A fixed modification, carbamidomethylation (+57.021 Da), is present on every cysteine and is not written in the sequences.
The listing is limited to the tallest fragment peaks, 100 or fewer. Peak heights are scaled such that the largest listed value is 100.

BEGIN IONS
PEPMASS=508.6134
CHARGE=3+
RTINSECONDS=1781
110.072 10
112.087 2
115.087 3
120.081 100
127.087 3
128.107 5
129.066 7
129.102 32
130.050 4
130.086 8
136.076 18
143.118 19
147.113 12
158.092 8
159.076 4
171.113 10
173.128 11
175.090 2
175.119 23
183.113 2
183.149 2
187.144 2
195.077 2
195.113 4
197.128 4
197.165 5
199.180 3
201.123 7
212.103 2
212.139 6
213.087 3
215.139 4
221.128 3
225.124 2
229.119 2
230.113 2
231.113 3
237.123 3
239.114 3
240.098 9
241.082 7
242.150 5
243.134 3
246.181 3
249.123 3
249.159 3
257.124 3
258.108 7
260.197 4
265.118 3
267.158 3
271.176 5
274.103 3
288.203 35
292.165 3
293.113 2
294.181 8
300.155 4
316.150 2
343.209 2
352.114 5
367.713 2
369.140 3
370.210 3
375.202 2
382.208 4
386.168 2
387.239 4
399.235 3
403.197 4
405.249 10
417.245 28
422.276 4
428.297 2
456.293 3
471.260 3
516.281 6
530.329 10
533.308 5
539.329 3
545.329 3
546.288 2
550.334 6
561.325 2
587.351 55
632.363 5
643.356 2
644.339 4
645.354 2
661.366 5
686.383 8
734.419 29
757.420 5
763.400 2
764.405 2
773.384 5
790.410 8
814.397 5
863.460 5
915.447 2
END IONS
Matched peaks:
* 112.087 = imm. R-NH3
* 120.081 = imm. F
* 136.076 = imm. Y
* 143.118 = internal-GI-CO
* 158.092 = y1-NH3
* 171.113 = internal-GI
* 175.119 = y1
* 215.139 = internal-IE-CO
* 225.124 = internal-IE-H2O
* 230.113 = internal-QE-CO
* 240.098 = internal-QE-H2O
* 242.150 = internal-LQ
* 243.134 = internal-IE
* 257.124 = internal-QQ
* 258.108 = internal-QE
* 267.158 = b4++
* 271.176 = y2-NH3
* 288.203 = y2
* 292.165 = b2
* 294.181 = y5++
* 300.155 = internal-GIE
* 367.713 = y6++
* 370.210 = internal-LQQ
* 386.168 = internal-QQE
* 387.239 = b3-H2O
* 399.235 = y3-H2O
* 405.249 = b3
* 417.245 = y3
* 516.281 = b4-NH3
* 530.329 = y4
* 533.308 = b4
* 587.351 = y5
* 643.356 = b5-H2O
* 644.339 = b5-NH3
* 661.366 = b5
* 734.419 = y6
* 773.384 = b6-NH3
* 790.410 = b6
* 863.460 = y7
Matches:
1) KYLQQEFGIEIR, probability 99%
Error: +2.6 ppm | Intensity explained: 63% | Cleavages seen: 10 of 11 | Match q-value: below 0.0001 | From protein: Chorismate synthase (aroC, B6EII3) | Protein positions: 143-154 | Species: Aliivibrio salmonicida | Residues whose order the peaks leave open: K1-Y2

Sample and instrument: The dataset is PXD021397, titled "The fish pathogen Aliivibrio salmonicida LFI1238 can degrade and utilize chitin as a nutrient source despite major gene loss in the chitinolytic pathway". This sample is of Aliivibrio salmonicida LFI1238 origin. Cultures in minimal medium with 1% beta-chitin harvested at mid-exponential phase; supernatant, pellet and chitin-bound fractions; BugBuster lysis, TCA precipitation, short SDS-gel cleanup, in-gel trypsin digestion, C18 ZipTip; label-free LC-MS/MS on Q Exactive. Sample details: strain: LFI1238; medium: minimal medium with 1% beta-chitin as sole carbon source; time: mid-exponential phase. The digest was prepared with trypsin. Instrument: Q Exactive; fragmentation: HCD.